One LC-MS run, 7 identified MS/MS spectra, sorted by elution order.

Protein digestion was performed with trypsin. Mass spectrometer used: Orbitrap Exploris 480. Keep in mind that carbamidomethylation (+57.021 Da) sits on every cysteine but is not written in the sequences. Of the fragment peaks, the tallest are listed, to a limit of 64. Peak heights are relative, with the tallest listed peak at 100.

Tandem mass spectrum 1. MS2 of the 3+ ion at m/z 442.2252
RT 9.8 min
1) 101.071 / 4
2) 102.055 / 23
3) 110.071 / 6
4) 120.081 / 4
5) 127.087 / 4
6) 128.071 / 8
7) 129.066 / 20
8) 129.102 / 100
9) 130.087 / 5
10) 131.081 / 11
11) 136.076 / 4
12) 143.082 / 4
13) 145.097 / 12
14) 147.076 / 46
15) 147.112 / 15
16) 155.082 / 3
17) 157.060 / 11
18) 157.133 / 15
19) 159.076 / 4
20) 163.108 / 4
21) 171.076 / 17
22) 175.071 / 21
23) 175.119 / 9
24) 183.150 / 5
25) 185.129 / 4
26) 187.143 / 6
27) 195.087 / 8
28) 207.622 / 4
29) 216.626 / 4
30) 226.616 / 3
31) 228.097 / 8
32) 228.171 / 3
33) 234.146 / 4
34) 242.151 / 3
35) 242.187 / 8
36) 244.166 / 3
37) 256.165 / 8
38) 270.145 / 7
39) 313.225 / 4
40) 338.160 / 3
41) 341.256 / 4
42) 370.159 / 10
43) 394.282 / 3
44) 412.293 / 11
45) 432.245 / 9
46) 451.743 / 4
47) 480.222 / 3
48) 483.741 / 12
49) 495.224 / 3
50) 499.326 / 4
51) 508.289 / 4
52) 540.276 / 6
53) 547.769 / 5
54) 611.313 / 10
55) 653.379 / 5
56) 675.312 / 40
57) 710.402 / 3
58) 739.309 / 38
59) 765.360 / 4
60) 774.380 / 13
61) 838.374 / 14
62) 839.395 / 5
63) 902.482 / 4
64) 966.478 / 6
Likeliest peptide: SSAIKVPM(ox)M(ox)NSK, near certain, 99%
Assigned peaks:
1) 101.071 / 4 <?>
2) 102.055 / 23 <?>
3) 110.071 / 6 <?>
4) 120.081 / 4 <?>
5) 127.087 / 4 <?>
6) 128.071 / 8 <?>
7) 129.066 / 20 <?>
8) 129.102 / 100 <y1-H2O>
9) 130.087 / 5 <y1-NH3>
10) 131.081 / 11 <?>
11) 136.076 / 4 <?>
12) 143.082 / 4 <?>
13) 145.097 / 12 <?>
14) 147.076 / 46 <a2>
15) 147.112 / 15 <y1>
16) 155.082 / 3 <?>
17) 157.060 / 11 <b2-H2O>
18) 157.133 / 15 <?>
19) 159.076 / 4 <?>
20) 163.108 / 4 <?>
21) 171.076 / 17 <?>
22) 175.071 / 21 <b2>
23) 175.119 / 9 <?>
24) 183.150 / 5 <?>
25) 185.129 / 4 <?>
26) 187.143 / 6 <?>
27) 195.087 / 8 <?>
28) 207.622 / 4 <?>
29) 216.626 / 4 <?>
30) 226.616 / 3 <?>
31) 228.097 / 8 <b3-H2O>
32) 228.171 / 3 <?>
33) 234.146 / 4 <y2>
34) 242.151 / 3 <?>
35) 242.187 / 8 <?>
36) 244.166 / 3 <?>
37) 256.165 / 8 <?>
38) 270.145 / 7 <?>
39) 313.225 / 4 <int AIK>
40) 338.160 / 3 <y6-CH4SO++>
41) 341.256 / 4 <int IKV>
42) 370.159 / 10 <y6++>
43) 394.282 / 3 <?>
44) 412.293 / 11 <int AIKV>
45) 432.245 / 9 <?>
46) 451.743 / 4 <y8-CH4SO++>
47) 480.222 / 3 <?>
48) 483.741 / 12 <y8++>
49) 495.224 / 3 <y4>
50) 499.326 / 4 <?>
51) 508.289 / 4 <?>
52) 540.276 / 6 <y9++>
53) 547.769 / 5 <?>
54) 611.313 / 10 <?>
55) 653.379 / 5 <?>
56) 675.312 / 40 <y6-CH4SO>
57) 710.402 / 3 <?>
58) 739.309 / 38 <y6>
59) 765.360 / 4 <?>
60) 774.380 / 13 <y7-CH4SO>
61) 838.374 / 14 <y7>
62) 839.395 / 5 <?>
63) 902.482 / 4 <?>
64) 966.478 / 6 <y8>

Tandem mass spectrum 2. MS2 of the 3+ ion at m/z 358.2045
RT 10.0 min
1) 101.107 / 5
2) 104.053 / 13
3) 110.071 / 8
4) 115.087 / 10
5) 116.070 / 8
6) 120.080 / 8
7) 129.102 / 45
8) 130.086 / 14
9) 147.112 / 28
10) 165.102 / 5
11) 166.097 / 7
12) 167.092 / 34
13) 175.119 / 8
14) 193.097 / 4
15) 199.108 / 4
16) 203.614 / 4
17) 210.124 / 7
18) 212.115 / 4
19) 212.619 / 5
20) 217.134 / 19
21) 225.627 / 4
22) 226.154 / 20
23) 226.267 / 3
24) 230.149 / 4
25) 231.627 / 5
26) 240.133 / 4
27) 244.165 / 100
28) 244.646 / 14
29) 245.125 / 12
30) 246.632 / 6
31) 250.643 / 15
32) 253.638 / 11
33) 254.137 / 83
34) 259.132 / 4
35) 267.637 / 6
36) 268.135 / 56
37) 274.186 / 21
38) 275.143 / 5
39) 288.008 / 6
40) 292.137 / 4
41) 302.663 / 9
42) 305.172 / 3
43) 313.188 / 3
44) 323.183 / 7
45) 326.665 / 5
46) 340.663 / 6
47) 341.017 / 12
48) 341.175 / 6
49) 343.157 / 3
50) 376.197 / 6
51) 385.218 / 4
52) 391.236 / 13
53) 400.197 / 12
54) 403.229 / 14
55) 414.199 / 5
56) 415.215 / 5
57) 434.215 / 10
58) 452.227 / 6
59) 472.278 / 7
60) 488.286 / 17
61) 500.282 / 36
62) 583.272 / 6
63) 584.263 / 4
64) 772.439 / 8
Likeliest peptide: TKELTPEVR, very likely, 90%
Assigned peaks:
1) 101.107 / 5 <K immonium>
2) 104.053 / 13 <?>
3) 110.071 / 8 <?>
4) 115.087 / 10 <?>
5) 116.070 / 8 <?>
6) 120.080 / 8 <?>
7) 129.102 / 45 <?>
8) 130.086 / 14 <?>
9) 147.112 / 28 <?>
10) 165.102 / 5 <?>
11) 166.097 / 7 <?>
12) 167.092 / 34 <?>
13) 175.119 / 8 <y1>
14) 193.097 / 4 <?>
15) 199.108 / 4 <?>
16) 203.614 / 4 <?>
17) 210.124 / 7 <?>
18) 212.115 / 4 <?>
19) 212.619 / 5 <?>
20) 217.134 / 19 <?>
21) 225.627 / 4 <?>
22) 226.154 / 20 <?>
23) 226.267 / 3 <?>
24) 230.149 / 4 <b2>
25) 231.627 / 5 <?>
26) 240.133 / 4 <?>
27) 244.165 / 100 <?>
28) 244.646 / 14 <?>
29) 245.125 / 12 <?>
30) 246.632 / 6 <?>
31) 250.643 / 15 <y4++>
32) 253.638 / 11 <?>
33) 254.137 / 83 <?>
34) 259.132 / 4 <?>
35) 267.637 / 6 <?>
36) 268.135 / 56 <?>
37) 274.186 / 21 <y2>
38) 275.143 / 5 <?>
39) 288.008 / 6 <?>
40) 292.137 / 4 <?>
41) 302.663 / 9 <?>
42) 305.172 / 3 <?>
43) 313.188 / 3 <?>
44) 323.183 / 7 <?>
45) 326.665 / 5 <?>
46) 340.663 / 6 <?>
47) 341.017 / 12 <?>
48) 341.175 / 6 <b3-H2O>
49) 343.157 / 3 <?>
50) 376.197 / 6 <?>
51) 385.218 / 4 <y3-H2O>
52) 391.236 / 13 <?>
53) 400.197 / 12 <?>
54) 403.229 / 14 <y3>
55) 414.199 / 5 <?>
56) 415.215 / 5 <?>
57) 434.215 / 10 <?>
58) 452.227 / 6 <?>
59) 472.278 / 7 <b4>
60) 488.286 / 17 <?>
61) 500.282 / 36 <y4>
62) 583.272 / 6 <?>
63) 584.263 / 4 <?>
64) 772.439 / 8 <?>

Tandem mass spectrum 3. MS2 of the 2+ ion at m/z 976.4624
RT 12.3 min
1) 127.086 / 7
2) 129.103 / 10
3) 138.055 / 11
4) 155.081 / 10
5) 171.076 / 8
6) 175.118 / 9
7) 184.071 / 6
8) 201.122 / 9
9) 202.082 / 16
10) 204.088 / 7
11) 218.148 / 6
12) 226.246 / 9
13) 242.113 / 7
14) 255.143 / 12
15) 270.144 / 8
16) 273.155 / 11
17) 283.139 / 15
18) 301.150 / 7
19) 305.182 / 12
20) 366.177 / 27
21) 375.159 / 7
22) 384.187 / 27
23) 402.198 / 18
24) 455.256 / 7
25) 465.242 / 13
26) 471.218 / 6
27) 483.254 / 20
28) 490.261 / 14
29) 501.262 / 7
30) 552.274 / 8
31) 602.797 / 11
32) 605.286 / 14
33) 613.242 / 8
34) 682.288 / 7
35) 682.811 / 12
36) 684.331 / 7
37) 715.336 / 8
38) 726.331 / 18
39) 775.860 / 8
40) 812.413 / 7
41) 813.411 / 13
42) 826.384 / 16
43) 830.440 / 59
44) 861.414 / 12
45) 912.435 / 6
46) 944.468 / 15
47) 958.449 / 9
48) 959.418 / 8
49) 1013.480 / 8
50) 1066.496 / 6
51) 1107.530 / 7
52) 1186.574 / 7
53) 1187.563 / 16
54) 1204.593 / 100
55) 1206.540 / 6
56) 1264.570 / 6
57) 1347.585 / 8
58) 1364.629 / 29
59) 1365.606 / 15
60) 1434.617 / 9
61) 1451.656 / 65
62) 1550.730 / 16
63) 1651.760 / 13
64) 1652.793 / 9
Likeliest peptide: GGSVTVSCPYNPKDANSAK, near certain, 99%
Assigned peaks:
1) 127.086 / 7 <?>
2) 129.103 / 10 <y1-H2O>
3) 138.055 / 11 <?>
4) 155.081 / 10 <?>
5) 171.076 / 8 <?>
6) 175.118 / 9 <?>
7) 184.071 / 6 <b3-H2O>
8) 201.122 / 9 <y2-NH3>
9) 202.082 / 16 <b3>
10) 204.088 / 7 <?>
11) 218.148 / 6 <y2>
12) 226.246 / 9 <?>
13) 242.113 / 7 <?>
14) 255.143 / 12 <?>
15) 270.144 / 8 <?>
16) 273.155 / 11 <a4>
17) 283.139 / 15 <b4-H2O>
18) 301.150 / 7 <b4>
19) 305.182 / 12 <y3>
20) 366.177 / 27 <?>
21) 375.159 / 7 <?>
22) 384.187 / 27 <b5-H2O>
23) 402.198 / 18 <b5>
24) 455.256 / 7 <?>
25) 465.242 / 13 <?>
26) 471.218 / 6 <?>
27) 483.254 / 20 <b6-H2O>
28) 490.261 / 14 <y5>
29) 501.262 / 7 <b6>
30) 552.274 / 8 <?>
31) 602.797 / 11 <y11++>
32) 605.286 / 14 <y6>
33) 613.242 / 8 <?>
34) 682.288 / 7 <?>
35) 682.811 / 12 <y12++>
36) 684.331 / 7 <?>
37) 715.336 / 8 <int PYNPKD>
38) 726.331 / 18 <y13++>
39) 775.860 / 8 <y14++>
40) 812.413 / 7 <y8-H2O>
41) 813.411 / 13 <y8-NH3>
42) 826.384 / 16 <y15++>
43) 830.440 / 59 <y8>
44) 861.414 / 12 <?>
45) 912.435 / 6 <?>
46) 944.468 / 15 <y9>
47) 958.449 / 9 <?>
48) 959.418 / 8 <?>
49) 1013.480 / 8 <?>
50) 1066.496 / 6 <?>
51) 1107.530 / 7 <y10>
52) 1186.574 / 7 <y11-H2O>
53) 1187.563 / 16 <y11-NH3>
54) 1204.593 / 100 <y11>
55) 1206.540 / 6 <?>
56) 1264.570 / 6 <?>
57) 1347.585 / 8 <y12-NH3>
58) 1364.629 / 29 <y12>
59) 1365.606 / 15 <?>
60) 1434.617 / 9 <y13-NH3>
61) 1451.656 / 65 <y13>
62) 1550.730 / 16 <y14>
63) 1651.760 / 13 <y15>
64) 1652.793 / 9 <?>

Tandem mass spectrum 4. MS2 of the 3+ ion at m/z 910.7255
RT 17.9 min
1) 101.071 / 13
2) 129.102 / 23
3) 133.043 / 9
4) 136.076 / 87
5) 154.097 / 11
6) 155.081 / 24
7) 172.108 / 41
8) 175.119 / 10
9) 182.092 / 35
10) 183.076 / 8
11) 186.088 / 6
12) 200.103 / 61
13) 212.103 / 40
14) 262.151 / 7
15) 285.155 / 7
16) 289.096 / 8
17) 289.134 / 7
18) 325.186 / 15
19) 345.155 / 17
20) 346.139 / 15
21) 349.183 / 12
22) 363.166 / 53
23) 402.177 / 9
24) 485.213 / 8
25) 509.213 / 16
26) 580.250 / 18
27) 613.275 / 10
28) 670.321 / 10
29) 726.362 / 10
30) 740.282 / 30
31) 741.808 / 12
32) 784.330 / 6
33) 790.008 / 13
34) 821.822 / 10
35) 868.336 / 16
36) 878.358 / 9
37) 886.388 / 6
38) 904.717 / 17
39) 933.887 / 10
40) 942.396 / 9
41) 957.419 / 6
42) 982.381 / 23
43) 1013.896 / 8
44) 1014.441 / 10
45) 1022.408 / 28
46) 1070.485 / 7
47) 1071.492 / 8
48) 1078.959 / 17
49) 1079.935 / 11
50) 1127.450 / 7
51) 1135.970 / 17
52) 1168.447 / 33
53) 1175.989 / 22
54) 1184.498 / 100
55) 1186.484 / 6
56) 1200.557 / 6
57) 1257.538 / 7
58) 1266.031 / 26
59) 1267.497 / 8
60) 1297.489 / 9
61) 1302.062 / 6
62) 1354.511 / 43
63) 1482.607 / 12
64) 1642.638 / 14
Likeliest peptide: QAYPNLCQLCKGEGENQCACSSR, near certain, 99%
Assigned peaks:
1) 101.071 / 13 <a1>
2) 129.102 / 23 <?>
3) 133.043 / 9 <C(cam) immonium>
4) 136.076 / 87 <Y immonium>
5) 154.097 / 11 <?>
6) 155.081 / 24 <?>
7) 172.108 / 41 <a2>
8) 175.119 / 10 <y1>
9) 182.092 / 35 <b2-H2O>
10) 183.076 / 8 <b2-NH3>
11) 186.088 / 6 <?>
12) 200.103 / 61 <b2>
13) 212.103 / 40 <int PN>
14) 262.151 / 7 <y2>
15) 285.155 / 7 <?>
16) 289.096 / 8 <int CQ>
17) 289.134 / 7 <int CK>
18) 325.186 / 15 <int PNL>
19) 345.155 / 17 <b3-H2O>
20) 346.139 / 15 <b3-NH3>
21) 349.183 / 12 <y3>
22) 363.166 / 53 <b3>
23) 402.177 / 9 <?>
24) 485.213 / 8 <?>
25) 509.213 / 16 <y4>
26) 580.250 / 18 <y5>
27) 613.275 / 10 <int PNLCQ>
28) 670.321 / 10 <b6-NH3>
29) 726.362 / 10 <int PNLCQL>
30) 740.282 / 30 <y6>
31) 741.808 / 12 <y13++>
32) 784.330 / 6 <?>
33) 790.008 / 13 <?>
34) 821.822 / 10 <y14++>
35) 868.336 / 16 <y7>
36) 878.358 / 9 <y15++>
37) 886.388 / 6 <?>
38) 904.717 / 17 <precursor-H2O+++>
39) 933.887 / 10 <y16-NH3++>
40) 942.396 / 9 <y16++>
41) 957.419 / 6 <b8-H2O>
42) 982.381 / 23 <y8>
43) 1013.896 / 8 <y17-NH3++>
44) 1014.441 / 10 <?>
45) 1022.408 / 28 <y17++>
46) 1070.485 / 7 <?>
47) 1071.492 / 8 <b9-NH3>
48) 1078.959 / 17 <y18++>
49) 1079.935 / 11 <?>
50) 1127.450 / 7 <y19-NH3++>
51) 1135.970 / 17 <y19++>
52) 1168.447 / 33 <y10>
53) 1175.989 / 22 <y20-NH3++>
54) 1184.498 / 100 <y20++>
55) 1186.484 / 6 <?>
56) 1200.557 / 6 <?>
57) 1257.538 / 7 <?>
58) 1266.031 / 26 <y21++>
59) 1267.497 / 8 <?>
60) 1297.489 / 9 <y11>
61) 1302.062 / 6 <?>
62) 1354.511 / 43 <y12>
63) 1482.607 / 12 <y13>
64) 1642.638 / 14 <y14>

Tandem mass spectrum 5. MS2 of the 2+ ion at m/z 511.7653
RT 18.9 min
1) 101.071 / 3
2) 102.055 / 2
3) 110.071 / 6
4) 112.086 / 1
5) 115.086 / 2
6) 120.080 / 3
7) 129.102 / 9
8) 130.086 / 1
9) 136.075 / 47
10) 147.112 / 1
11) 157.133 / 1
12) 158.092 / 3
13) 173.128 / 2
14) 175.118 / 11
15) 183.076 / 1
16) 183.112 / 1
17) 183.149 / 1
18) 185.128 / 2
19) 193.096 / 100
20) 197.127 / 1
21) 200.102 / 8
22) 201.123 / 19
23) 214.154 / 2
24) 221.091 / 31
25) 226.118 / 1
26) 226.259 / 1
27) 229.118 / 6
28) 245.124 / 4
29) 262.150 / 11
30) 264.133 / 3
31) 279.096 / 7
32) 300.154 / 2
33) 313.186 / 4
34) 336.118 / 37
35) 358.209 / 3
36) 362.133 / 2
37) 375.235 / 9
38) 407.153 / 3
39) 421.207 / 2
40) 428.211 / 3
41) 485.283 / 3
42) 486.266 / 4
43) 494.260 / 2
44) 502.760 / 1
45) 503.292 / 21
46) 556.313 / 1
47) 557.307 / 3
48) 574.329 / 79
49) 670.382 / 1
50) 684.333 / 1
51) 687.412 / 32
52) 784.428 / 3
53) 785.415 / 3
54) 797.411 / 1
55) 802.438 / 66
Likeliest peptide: GYDIAQISR, near certain, 99%
Assigned peaks:
1) 101.071 / 3 <Q immonium>
2) 102.055 / 2 <?>
3) 110.071 / 6 <?>
4) 112.086 / 1 <R-NH3 immonium>
5) 115.086 / 2 <?>
6) 120.080 / 3 <?>
7) 129.102 / 9 <?>
8) 130.086 / 1 <?>
9) 136.075 / 47 <Y immonium>
10) 147.112 / 1 <?>
11) 157.133 / 1 <int IA-CO>
12) 158.092 / 3 <y1-NH3>
13) 173.128 / 2 <int IS-CO>
14) 175.118 / 11 <y1>
15) 183.076 / 1 <?>
16) 183.112 / 1 <int IS-H2O>
17) 183.149 / 1 <?>
18) 185.128 / 2 <int IA>
19) 193.096 / 100 <a2>
20) 197.127 / 1 <?>
21) 200.102 / 8 <int AQ>
22) 201.123 / 19 <int IS>
23) 214.154 / 2 <?>
24) 221.091 / 31 <b2>
25) 226.118 / 1 <?>
26) 226.259 / 1 <?>
27) 229.118 / 6 <int DI>
28) 245.124 / 4 <y2-NH3>
29) 262.150 / 11 <y2>
30) 264.133 / 3 <?>
31) 279.096 / 7 <int YD>
32) 300.154 / 2 <int DIA>
33) 313.186 / 4 <int IAQ>
34) 336.118 / 37 <b3>
35) 358.209 / 3 <y3-NH3>
36) 362.133 / 2 <?>
37) 375.235 / 9 <y3>
38) 407.153 / 3 <?>
39) 421.207 / 2 <?>
40) 428.211 / 3 <int DIAQ>
41) 485.283 / 3 <y4-H2O>
42) 486.266 / 4 <y4-NH3>
43) 494.260 / 2 <?>
44) 502.760 / 1 <precursor-H2O++>
45) 503.292 / 21 <y4>
46) 556.313 / 1 <y5-H2O>
47) 557.307 / 3 <y5-NH3>
48) 574.329 / 79 <y5>
49) 670.382 / 1 <y6-NH3>
50) 684.333 / 1 <?>
51) 687.412 / 32 <y6>
52) 784.428 / 3 <y7-H2O>
53) 785.415 / 3 <y7-NH3>
54) 797.411 / 1 <?>
55) 802.438 / 66 <y7>

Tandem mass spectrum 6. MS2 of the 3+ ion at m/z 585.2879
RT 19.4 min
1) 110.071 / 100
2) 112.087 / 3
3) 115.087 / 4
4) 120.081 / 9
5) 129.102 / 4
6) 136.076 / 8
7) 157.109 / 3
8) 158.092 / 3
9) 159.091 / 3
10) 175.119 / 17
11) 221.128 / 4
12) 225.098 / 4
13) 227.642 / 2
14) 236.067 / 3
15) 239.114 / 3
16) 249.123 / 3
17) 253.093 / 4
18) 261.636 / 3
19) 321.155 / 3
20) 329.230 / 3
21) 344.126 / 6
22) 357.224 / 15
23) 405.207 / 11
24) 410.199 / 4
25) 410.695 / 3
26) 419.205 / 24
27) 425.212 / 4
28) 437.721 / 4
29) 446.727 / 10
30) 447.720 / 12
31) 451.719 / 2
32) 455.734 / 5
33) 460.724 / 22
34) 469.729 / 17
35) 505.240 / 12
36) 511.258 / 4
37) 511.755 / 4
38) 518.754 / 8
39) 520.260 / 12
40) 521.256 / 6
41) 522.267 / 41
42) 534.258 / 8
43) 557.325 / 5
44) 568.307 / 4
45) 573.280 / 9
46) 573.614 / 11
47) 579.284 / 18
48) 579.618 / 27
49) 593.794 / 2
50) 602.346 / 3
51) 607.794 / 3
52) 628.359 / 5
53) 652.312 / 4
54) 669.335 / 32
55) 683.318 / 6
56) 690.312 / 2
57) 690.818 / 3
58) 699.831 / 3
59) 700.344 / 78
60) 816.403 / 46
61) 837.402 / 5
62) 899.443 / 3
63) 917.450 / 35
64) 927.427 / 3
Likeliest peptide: RTVPMDHTFFPSYR, near certain, 99%
Assigned peaks:
1) 110.071 / 100 <H immonium>
2) 112.087 / 3 <R-NH3 immonium>
3) 115.087 / 4 <?>
4) 120.081 / 9 <F immonium>
5) 129.102 / 4 <?>
6) 136.076 / 8 <Y immonium>
7) 157.109 / 3 <y1-H2O>
8) 158.092 / 3 <y1-NH3>
9) 159.091 / 3 <?>
10) 175.119 / 17 <y1>
11) 221.128 / 4 <int TF-CO>
12) 225.098 / 4 <int DH-CO>
13) 227.642 / 2 <b4++>
14) 236.067 / 3 <?>
15) 239.114 / 3 <int HT>
16) 249.123 / 3 <int TF>
17) 253.093 / 4 <int DH>
18) 261.636 / 3 <y4++>
19) 321.155 / 3 <y2-NH3>
20) 329.230 / 3 <a3>
21) 344.126 / 6 <int PMD>
22) 357.224 / 15 <b3>
23) 405.207 / 11 <?>
24) 410.199 / 4 <b7-H2O++>
25) 410.695 / 3 <b7-NH3++>
26) 419.205 / 24 <b7++>
27) 425.212 / 4 <y3>
28) 437.721 / 4 <?>
29) 446.727 / 10 <?>
30) 447.720 / 12 <?>
31) 451.719 / 2 <?>
32) 455.734 / 5 <?>
33) 460.724 / 22 <b8-H2O++>
34) 469.729 / 17 <b8++>
35) 505.240 / 12 <y4-NH3>
36) 511.258 / 4 <?>
37) 511.755 / 4 <?>
38) 518.754 / 8 <y8-H2O++>
39) 520.260 / 12 <?>
40) 521.256 / 6 <?>
41) 522.267 / 41 <y4>
42) 534.258 / 8 <b9-H2O++>
43) 557.325 / 5 <?>
44) 568.307 / 4 <?>
45) 573.280 / 9 <?>
46) 573.614 / 11 <?>
47) 579.284 / 18 <precursor-H2O+++>
48) 579.618 / 27 <precursor-H2O+++ isotope>
49) 593.794 / 2 <?>
50) 602.346 / 3 <?>
51) 607.794 / 3 <b10-H2O++>
52) 628.359 / 5 <?>
53) 652.312 / 4 <y5-NH3>
54) 669.335 / 32 <y5>
55) 683.318 / 6 <b6-NH3>
56) 690.312 / 2 <y11-H2O++>
57) 690.818 / 3 <y11-H2O++ isotope>
58) 699.831 / 3 <b12-H2O++>
59) 700.344 / 78 <b6>
60) 816.403 / 46 <y6>
61) 837.402 / 5 <b7>
62) 899.443 / 3 <y7-H2O>
63) 917.450 / 35 <y7>
64) 927.427 / 3 <?>

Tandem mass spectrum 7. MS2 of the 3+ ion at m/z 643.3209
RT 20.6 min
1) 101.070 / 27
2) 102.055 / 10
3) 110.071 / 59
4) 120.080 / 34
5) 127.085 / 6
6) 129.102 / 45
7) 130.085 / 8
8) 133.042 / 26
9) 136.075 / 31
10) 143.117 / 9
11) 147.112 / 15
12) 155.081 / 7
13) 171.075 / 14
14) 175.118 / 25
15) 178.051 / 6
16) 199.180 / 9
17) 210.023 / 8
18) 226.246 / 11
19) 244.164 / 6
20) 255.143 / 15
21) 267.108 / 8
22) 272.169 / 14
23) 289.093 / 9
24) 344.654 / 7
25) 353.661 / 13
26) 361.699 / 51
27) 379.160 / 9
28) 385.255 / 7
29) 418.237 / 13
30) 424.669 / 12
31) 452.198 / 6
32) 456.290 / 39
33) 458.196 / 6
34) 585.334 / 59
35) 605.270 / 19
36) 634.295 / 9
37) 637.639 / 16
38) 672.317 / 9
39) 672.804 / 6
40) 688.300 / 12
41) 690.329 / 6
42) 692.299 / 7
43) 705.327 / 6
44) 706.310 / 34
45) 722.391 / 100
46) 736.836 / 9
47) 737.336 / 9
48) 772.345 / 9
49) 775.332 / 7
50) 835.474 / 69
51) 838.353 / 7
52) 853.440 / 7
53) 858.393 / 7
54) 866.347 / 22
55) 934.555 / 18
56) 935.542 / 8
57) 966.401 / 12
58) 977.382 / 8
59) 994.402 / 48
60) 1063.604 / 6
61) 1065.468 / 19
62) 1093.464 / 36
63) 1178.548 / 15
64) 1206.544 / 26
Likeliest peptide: RGDEFTCQVIHEALPR, near certain, 99%
Assigned peaks:
1) 101.070 / 27 <Q immonium>
2) 102.055 / 10 <E immonium>
3) 110.071 / 59 <H immonium>
4) 120.080 / 34 <F immonium>
5) 127.085 / 6 <?>
6) 129.102 / 45 <?>
7) 130.085 / 8 <?>
8) 133.042 / 26 <C(cam) immonium>
9) 136.075 / 31 <?>
10) 143.117 / 9 <?>
11) 147.112 / 15 <?>
12) 155.081 / 7 <?>
13) 171.075 / 14 <?>
14) 175.118 / 25 <y1>
15) 178.051 / 6 <?>
16) 199.180 / 9 <?>
17) 210.023 / 8 <?>
18) 226.246 / 11 <?>
19) 244.164 / 6 <?>
20) 255.143 / 15 <y2-NH3>
21) 267.108 / 8 <int HE>
22) 272.169 / 14 <y2>
23) 289.093 / 9 <int CQ>
24) 344.654 / 7 <b6-H2O++>
25) 353.661 / 13 <b6++>
26) 361.699 / 51 <y6++>
27) 379.160 / 9 <?>
28) 385.255 / 7 <y3>
29) 418.237 / 13 <y7++>
30) 424.669 / 12 <b7-H2O++>
31) 452.198 / 6 <?>
32) 456.290 / 39 <y4>
33) 458.196 / 6 <b4>
34) 585.334 / 59 <y5>
35) 605.270 / 19 <b5>
36) 634.295 / 9 <?>
37) 637.639 / 16 <precursor-NH3+++>
38) 672.317 / 9 <b11++>
39) 672.804 / 6 <?>
40) 688.300 / 12 <b6-H2O>
41) 690.329 / 6 <?>
42) 692.299 / 7 <?>
43) 705.327 / 6 <?>
44) 706.310 / 34 <b6>
45) 722.391 / 100 <y6>
46) 736.836 / 9 <b12++>
47) 737.336 / 9 <b12++ isotope>
48) 772.345 / 9 <b13++>
49) 775.332 / 7 <?>
50) 835.474 / 69 <y7>
51) 838.353 / 7 <?>
52) 853.440 / 7 <?>
53) 858.393 / 7 <?>
54) 866.347 / 22 <b7>
55) 934.555 / 18 <y8>
56) 935.542 / 8 <?>
57) 966.401 / 12 <a8>
58) 977.382 / 8 <b8-NH3>
59) 994.402 / 48 <b8>
60) 1063.604 / 6 <?>
61) 1065.468 / 19 <a9>
62) 1093.464 / 36 <b9>
63) 1178.548 / 15 <?>
64) 1206.544 / 26 <b10>